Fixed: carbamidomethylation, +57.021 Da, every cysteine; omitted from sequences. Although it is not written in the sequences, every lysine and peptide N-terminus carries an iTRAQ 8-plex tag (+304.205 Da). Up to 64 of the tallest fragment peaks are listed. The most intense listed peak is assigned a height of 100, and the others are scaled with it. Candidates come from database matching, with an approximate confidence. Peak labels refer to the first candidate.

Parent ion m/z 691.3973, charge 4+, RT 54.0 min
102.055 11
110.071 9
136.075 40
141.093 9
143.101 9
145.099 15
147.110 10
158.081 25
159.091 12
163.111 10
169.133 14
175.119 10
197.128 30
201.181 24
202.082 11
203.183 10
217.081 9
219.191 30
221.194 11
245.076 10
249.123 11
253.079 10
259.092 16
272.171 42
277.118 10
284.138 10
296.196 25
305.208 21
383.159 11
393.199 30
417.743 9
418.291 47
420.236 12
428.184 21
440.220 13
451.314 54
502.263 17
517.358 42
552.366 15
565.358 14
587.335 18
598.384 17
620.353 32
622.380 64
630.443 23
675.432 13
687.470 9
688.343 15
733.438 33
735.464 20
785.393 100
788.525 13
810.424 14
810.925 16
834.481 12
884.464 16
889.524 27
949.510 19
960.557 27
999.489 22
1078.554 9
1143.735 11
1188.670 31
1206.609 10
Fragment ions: y1 (451.314) | y2 (565.358) | y3 (622.380) | y4 (735.464) | y8 (1143.735) | b1 (420.236) | b3 (620.353) | b4 (733.438) | b5 (834.481) | b6 (949.510) | b7 (1078.554) | b8 (1206.609) | VPV internal (296.196) | immonium E (102.055)
ID: DSLLTDEQLSNVPVVILGNK
Confidence in the match: secure, 99%
Calculated mass: 2761.5687 Da | Error: -3.1 ppm | Share of listed intensity explained: 25% | Bond coverage: 12 of 19 | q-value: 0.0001 | Organism: Penaeus vannamei | Precursor neutral mass: 2761.560 Da

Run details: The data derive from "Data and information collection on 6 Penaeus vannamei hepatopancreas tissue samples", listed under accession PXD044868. Taxonomy: Penaeus vannamei. Sample details: material: hepatopancreas; treatment: white spot syndrome virus infection; time: 12 h post infection. Protein digestion was performed with trypsin. Data acquired on Q Exactive HF.